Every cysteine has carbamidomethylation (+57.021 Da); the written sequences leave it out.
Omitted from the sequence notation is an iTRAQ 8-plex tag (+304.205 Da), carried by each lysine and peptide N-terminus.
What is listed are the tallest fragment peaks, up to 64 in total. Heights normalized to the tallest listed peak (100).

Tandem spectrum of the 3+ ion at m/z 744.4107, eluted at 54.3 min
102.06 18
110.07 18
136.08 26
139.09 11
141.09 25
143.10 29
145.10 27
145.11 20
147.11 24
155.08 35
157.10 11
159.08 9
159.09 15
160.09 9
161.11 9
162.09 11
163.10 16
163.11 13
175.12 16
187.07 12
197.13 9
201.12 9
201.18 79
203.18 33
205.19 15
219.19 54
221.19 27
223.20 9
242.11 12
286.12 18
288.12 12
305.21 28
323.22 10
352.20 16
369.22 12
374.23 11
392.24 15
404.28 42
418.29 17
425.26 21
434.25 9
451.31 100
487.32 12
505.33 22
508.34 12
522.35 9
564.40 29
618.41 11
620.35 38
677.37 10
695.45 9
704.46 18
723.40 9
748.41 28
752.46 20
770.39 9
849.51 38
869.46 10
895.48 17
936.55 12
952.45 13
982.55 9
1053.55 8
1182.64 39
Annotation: 451.31 -> y1 +K; 564.40 -> y2 +I; 695.45 -> y3 +M; 752.46 -> y4 +G; 849.51 -> y5 +P; 425.26 -> y5^2; 936.55 -> y6 +S; 404.28 -> b1 +V; 505.33 -> b2 +T; 620.35 -> b3 +N(+0.98); 677.37 -> b4 +G; 748.41 -> b5 +A; 895.48 -> b6 +F; 1053.55 -> b8 +TG; 487.32 -> b2-H2O; 242.11 -> int(SPG); 286.12 -> int(PGM); 288.12 -> int(TGE); 102.06 -> immonium E
Ranked matches:
  VTN(+0.98)GAFTGEISPGMIK [firm]
Modified residues: deamidation on N3
Chemical formula: C85[13C]14H163N23[15N]2O30S
Theoretical neutral mass: 2230.2129 Da
Intensity explained: 36%
Bonds covered: 13 of 15
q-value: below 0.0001
Taxon: Homo sapiens
Measured neutral mass: 2230.210 Da
Order taken from the database: T7-G8, E9-I10

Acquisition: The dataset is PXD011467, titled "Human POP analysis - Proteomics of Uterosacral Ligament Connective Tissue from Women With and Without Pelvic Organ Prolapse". Taxonomy: Homo sapiens. The sample: material: uterosacral ligament connective tissue. The proteins had been digested by trypsin. Instrument: Q Exactive.